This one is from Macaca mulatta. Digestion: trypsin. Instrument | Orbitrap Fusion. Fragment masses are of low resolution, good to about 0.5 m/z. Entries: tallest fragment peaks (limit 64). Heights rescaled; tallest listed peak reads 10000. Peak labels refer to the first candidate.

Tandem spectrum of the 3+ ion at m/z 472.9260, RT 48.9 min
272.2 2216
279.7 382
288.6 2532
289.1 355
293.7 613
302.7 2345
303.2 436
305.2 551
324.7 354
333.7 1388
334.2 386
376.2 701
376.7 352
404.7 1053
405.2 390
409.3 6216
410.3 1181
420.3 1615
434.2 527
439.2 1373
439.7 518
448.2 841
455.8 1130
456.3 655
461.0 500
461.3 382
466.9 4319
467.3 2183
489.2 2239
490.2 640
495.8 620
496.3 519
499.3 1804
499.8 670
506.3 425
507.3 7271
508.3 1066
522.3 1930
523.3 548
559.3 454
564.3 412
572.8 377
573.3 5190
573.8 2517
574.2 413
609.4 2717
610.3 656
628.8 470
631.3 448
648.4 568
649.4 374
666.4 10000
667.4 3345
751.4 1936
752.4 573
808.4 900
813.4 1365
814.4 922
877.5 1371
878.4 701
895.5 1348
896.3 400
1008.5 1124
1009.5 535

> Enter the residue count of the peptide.
Length: 10 residues.

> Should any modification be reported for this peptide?
Yes, the peptide has a TMTpro tag on the N-terminus.

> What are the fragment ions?
* 272.2 = y2 +PR
* 409.3 = y3 +H
* 522.3 = y4 +I
* 609.4 = y5 +S
* 305.2 = y5 2+
* 666.4 = y6 +G
* 333.7 = y6 2+
* 813.4 = y7 +F
* 455.8 = y8 2+ +P
* 499.3 = y9 2+ +S
* 420.3 = b1 +(+304.21)-D
* 507.3 = b2 +S
* 302.7 = b3 2+ +P
* 751.4 = b4 +F
* 808.4 = b5 +G
* 404.7 = b5 2+
* 895.5 = b6 +S
* 448.2 = b6 2+
* 1008.5 = b7 +I
* 573.3 = b8 2+ +H
* 648.4 = y6-H2O
* 489.2 = b2-H2O
* 877.5 = b6-H2O
* 439.2 = b6-H2O 2+
* 495.8 = b7-H2O 2+
* 466.9 = prec-H2O 3+
* 410.3 = y3 isotope
* 490.2 = b2-H2O isotope
* 508.3 = b2 isotope
* 523.3 = y4 isotope
* 610.3 = y5 isotope
* 667.4 = y6 isotope
* 752.4 = b4 isotope
* 814.4 = y7 isotope
* 878.4 = b6-H2O isotope
* 896.3 = b6 isotope
* 1009.5 = b7 isotope

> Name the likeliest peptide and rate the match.
(+304.21)-DSPFGSIHPR (99%)

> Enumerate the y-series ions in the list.
y2, y3, y4, y5, y6, y7, y8 and y9.

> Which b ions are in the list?
b1, b2, b3, b4, b5, b6, b7 and b8.

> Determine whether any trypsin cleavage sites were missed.
Zero missed sites.

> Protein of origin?
Sialate O-acetylesterase (EGK_07044, G7NCV8), residues 422 to 431 (other genes whose proteins hold it: 1).